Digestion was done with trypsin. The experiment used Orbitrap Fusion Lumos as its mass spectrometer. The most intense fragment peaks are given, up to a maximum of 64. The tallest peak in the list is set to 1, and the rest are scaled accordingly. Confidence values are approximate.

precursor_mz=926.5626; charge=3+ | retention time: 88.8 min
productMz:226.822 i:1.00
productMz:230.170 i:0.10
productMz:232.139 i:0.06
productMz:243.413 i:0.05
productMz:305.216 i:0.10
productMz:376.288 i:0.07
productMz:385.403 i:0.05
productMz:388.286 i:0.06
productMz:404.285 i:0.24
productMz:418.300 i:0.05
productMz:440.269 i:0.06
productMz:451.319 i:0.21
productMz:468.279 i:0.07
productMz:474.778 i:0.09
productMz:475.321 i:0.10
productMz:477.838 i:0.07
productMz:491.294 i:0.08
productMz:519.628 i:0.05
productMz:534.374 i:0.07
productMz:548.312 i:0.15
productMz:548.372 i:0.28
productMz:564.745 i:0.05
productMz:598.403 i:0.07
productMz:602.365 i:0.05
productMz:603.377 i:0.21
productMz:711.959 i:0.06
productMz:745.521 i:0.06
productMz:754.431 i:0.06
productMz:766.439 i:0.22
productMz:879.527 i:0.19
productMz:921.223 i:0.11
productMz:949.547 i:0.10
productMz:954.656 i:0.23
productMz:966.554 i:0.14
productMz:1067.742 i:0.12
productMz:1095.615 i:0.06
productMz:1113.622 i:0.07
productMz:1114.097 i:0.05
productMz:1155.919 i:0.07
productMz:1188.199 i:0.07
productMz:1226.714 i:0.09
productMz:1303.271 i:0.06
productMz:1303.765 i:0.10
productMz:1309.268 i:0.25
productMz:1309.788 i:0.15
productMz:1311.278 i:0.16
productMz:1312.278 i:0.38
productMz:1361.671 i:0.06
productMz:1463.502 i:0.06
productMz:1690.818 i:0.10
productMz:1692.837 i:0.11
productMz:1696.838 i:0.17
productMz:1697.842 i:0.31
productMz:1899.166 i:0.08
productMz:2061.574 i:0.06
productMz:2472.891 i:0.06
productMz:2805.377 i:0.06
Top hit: (tmtpro)-VAQYISFLELNQIAK(tmtpro)K(tmtpro) (confidence 0.99)
Modifications: a TMTpro tag on the N-terminus, a TMTpro tag on K15 and a TMTpro tag on K16
Monoisotopic mass: 2776.6673 Da
Intensity explained: 32%
Bonds covered: 13 of 15
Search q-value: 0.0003
Peak annotations:
451.319: y1
954.656: y3
1067.742: y4
534.374: y4++
598.403: y5++
711.959: y7++
1899.166: y11
404.285: b1
475.321: b2
603.377: b3
766.439: b4
879.527: b5
966.554: b6
1113.622: b7
1226.714: b8
1095.615: b7-H2O
376.288: a1
305.216: tag ion